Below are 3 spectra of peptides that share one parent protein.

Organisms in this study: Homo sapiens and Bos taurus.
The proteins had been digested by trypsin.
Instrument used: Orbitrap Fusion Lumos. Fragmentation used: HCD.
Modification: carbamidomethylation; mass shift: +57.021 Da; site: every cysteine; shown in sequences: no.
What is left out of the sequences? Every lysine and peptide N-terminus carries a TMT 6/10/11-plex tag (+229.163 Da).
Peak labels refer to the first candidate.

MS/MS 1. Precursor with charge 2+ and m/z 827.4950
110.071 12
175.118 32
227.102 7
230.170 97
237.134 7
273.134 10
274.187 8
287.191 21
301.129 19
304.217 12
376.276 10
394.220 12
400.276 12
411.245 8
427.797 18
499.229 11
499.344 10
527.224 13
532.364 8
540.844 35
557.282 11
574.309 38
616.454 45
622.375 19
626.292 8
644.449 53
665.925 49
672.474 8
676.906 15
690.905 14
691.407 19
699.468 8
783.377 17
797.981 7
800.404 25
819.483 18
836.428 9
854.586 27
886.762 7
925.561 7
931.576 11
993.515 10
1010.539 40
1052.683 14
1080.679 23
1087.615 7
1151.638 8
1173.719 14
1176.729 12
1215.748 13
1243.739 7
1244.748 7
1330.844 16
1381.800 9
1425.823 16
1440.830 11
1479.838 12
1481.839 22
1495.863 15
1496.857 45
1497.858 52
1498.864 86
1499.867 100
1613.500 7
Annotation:
| m/z | ion |
|---|---|
| 175.12 | y1+ +R |
| 274.19 | y2+ +V |
| 411.25 | y3+ +H |
| 574.31 | y4+ +Y |
| 800.40 | y6+ +PE |
| 1010.54 | y8+ +PL |
| 287.19 | b1+ +G |
| 644.45 | b2+ +K |
| 854.59 | b4+ +PL |
| 1080.68 | b6+ +PE |
| 540.84 | b6++ |
| 1243.74 | b7+ +Y |
| 622.38 | b7++ |
| 690.91 | b8++ +H |
| 394.22 | y3-NH3+ |
| 557.28 | y4-NH3+ |
| 783.38 | y6-NH3+ |
| 993.52 | y8-NH3+ |
| 616.45 | a2+ |
| 1052.68 | a6+ |
| 1215.75 | a7+ |
| 527.22 | internal-PEYH |
| 626.29 | internal-PEYHV |
| 110.07 | imm(H) |
| 230.17 | whole tag |
| 691.41 | b8++ isotope |
| 1244.75 | b7+ isotope |
Peptide call: GKPLPEYHVR
Estimated confidence: very high, 99%

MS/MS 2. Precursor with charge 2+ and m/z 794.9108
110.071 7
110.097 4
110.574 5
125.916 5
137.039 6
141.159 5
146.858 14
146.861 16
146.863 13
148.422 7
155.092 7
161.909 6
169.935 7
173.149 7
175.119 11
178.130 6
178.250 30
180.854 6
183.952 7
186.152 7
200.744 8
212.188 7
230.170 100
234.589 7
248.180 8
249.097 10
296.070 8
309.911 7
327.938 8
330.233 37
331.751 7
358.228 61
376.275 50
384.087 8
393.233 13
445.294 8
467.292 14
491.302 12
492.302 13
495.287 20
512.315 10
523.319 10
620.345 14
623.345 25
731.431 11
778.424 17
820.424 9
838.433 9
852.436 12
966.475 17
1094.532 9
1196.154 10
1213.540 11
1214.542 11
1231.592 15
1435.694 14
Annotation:
| m/z | ion |
|---|---|
| 376.28 | y1+ +K |
| 491.30 | y2+ +D |
| 620.35 | y3+ +E |
| 852.44 | y5+ +TM |
| 966.48 | y6+ +N |
| 1094.53 | y7+ +Q |
| 1231.59 | y8+ +H |
| 358.23 | b1+ +Q |
| 495.29 | b2+ +H |
| 623.35 | b3+ +Q |
| 838.43 | b5+ +NT |
| 1213.54 | b8+ +MED |
| 820.42 | b5-H2O+ |
| 330.23 | a1+ |
| 467.29 | a2+ |
| 110.07 | imm(H) |
| 230.17 | whole tag |
| 1214.54 | b8+ isotope |
Peptide call: QHQNTMEDK
Estimated confidence: very high, 99%

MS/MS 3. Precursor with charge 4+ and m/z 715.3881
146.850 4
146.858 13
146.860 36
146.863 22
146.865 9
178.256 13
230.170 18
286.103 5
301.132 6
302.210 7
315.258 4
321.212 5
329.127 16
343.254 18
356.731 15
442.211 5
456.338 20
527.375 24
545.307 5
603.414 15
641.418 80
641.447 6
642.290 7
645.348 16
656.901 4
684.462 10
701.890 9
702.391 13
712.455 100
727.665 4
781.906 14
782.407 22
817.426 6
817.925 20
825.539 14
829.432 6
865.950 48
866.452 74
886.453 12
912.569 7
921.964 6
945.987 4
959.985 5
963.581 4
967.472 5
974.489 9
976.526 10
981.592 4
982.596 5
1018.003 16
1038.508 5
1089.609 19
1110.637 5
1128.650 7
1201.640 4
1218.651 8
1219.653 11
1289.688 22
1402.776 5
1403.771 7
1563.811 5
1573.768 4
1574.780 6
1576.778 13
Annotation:
| m/z | ion |
|---|---|
| 603.41 | y3+ +KAR |
| 302.21 | y3++ |
| 976.53 | y6+ +EED |
| 1089.61 | y7+ +I |
| 545.31 | y7++ |
| 1218.65 | y8+ +E |
| 1289.69 | y9+ +A |
| 645.35 | y9++ |
| 1402.78 | y10+ +L |
| 701.89 | y10++ |
| 781.91 | y11++ +C |
| 817.43 | y12++ +A |
| 865.95 | y13++ +P |
| 343.25 | b1+ +I |
| 456.34 | b2+ +I |
| 527.38 | b3+ +A |
| 641.42 | b4+ +N |
| 712.46 | b5+ +A |
| 825.54 | b6+ +L |
| 912.57 | b7+ +S |
| 1128.65 | b9+ +SE |
| 921.96 | y14-NH3++ |
| 981.59 | b8-H2O+ |
| 1110.64 | b9-H2O+ |
| 315.26 | a1+ |
| 684.46 | a5+ |
| 329.13 | internal-PAC |
| 442.21 | internal-PACL |
| 642.29 | internal-PACLAE |
| 230.17 | whole tag |
| 702.39 | y10++ isotope |
| 782.41 | y11++ isotope |
| 866.45 | y13++ isotope |
| 982.60 | b8-H2O+ isotope |
| 1219.65 | y8+ isotope |
| 1403.77 | y10+ isotope |
Peptide call: IIANALSSEPACLAEIEEDKAR
Estimated confidence: very high, 99%

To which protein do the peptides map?
DNA-dependent protein kinase catalytic subunit (PRKDC, P78527, Homo sapiens).